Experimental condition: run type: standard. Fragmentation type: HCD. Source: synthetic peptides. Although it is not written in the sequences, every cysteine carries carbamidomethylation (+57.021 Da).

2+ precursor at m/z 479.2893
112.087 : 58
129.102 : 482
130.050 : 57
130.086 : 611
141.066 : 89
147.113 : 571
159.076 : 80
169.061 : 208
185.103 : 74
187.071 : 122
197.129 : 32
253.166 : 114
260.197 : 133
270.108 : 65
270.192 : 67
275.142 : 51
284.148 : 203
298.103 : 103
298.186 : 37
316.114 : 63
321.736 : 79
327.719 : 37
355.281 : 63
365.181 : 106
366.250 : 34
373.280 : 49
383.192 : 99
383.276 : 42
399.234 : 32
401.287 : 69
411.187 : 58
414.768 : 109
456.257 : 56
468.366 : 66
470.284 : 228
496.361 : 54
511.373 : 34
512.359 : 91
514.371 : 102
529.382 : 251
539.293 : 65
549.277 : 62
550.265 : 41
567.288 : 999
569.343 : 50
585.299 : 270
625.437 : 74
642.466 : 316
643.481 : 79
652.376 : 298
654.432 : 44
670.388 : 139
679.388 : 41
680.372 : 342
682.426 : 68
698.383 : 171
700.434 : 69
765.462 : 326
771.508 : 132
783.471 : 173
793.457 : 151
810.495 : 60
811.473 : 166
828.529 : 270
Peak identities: 567.288 [b5-H2O] | 130.086 [y1-NH3] | 147.113 [y1] | 129.102 [y1-H2O] | 680.372 [b6-H2O] | 642.466 [y5] | 828.529 [y7] | 585.299 [b5] | 529.382 [y4] | 470.284 [prec-H2O(2+)] | 169.061 [b2-H2O] | 284.148 [b5-H2O(2+)] | 783.471 [a7] | 698.383 [b6] | 811.473 [b7] | 793.457 [b7-H2O] | 670.388 [a6] | 260.197 [y2] | 771.508 [y6] | 187.071 [b2] | 414.768 [y7(2+)] | 298.103 [b3-H2O] | 512.359 [y4-NH3] | 159.076 [a2] | 321.736 [y5(2+)] | 625.437 [y5-NH3] | 270.192 [int IR] | 316.114 [b3] | 411.187 [b4-H2O] | 112.087 [immonium R-NH3] | 456.257 [int GEIR] | 496.361 [int IRLL] | 373.280 [y3] | 383.276 [int IRL] | 511.373 [y4-H2O] | 399.234 [int EIR]
Likeliest peptide: EGEIRLLK, 99%
Mass error: -1.5 ppm